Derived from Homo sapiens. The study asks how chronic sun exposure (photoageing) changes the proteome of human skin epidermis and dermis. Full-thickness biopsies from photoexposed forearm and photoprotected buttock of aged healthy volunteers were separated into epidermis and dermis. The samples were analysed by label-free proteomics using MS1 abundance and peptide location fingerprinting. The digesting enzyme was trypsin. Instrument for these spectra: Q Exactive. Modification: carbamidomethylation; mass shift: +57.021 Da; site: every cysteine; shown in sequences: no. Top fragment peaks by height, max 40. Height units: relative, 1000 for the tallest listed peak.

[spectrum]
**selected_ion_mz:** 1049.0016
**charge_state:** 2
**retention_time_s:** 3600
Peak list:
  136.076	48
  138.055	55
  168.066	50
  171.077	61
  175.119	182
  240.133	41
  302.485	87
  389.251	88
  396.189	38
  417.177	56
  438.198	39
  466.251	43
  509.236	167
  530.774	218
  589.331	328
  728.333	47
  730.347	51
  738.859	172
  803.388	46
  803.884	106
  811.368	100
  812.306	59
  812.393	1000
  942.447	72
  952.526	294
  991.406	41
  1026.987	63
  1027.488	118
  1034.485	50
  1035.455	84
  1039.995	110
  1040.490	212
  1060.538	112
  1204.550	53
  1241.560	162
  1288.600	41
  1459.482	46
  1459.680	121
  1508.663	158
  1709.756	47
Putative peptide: GTVTDFPGFDERADAETLR
Probability: 0.90
Alternative assignments: nothing close
Calculated monoisotopic mass: 2095.9811 Da
Error: +3.6 ppm
Explained intensity: 62%
Cleavages seen: 6 of 18
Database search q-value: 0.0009
Protein match: Annexin A5 (ANXA5, P08758)
Observed mass: 2095.989 Da
Matched peaks: 175.119 is y1 | 240.133 is b3-H2O | 389.251 is y3 | 417.177 is internal DFPG | 530.774 is y9^2 | 589.331 is y5 | 730.347 is y13-NH3^2 | 738.859 is y13^2 | 803.388 is y14-H2O^2 | 803.884 is y14-NH3^2 | 812.393 is y14^2 | 1039.995 is parent-H2O^2 | 1040.490 is parent-NH3^2 | 1060.538 is y9 | 1459.680 is y13-NH3 | 1508.663 is b14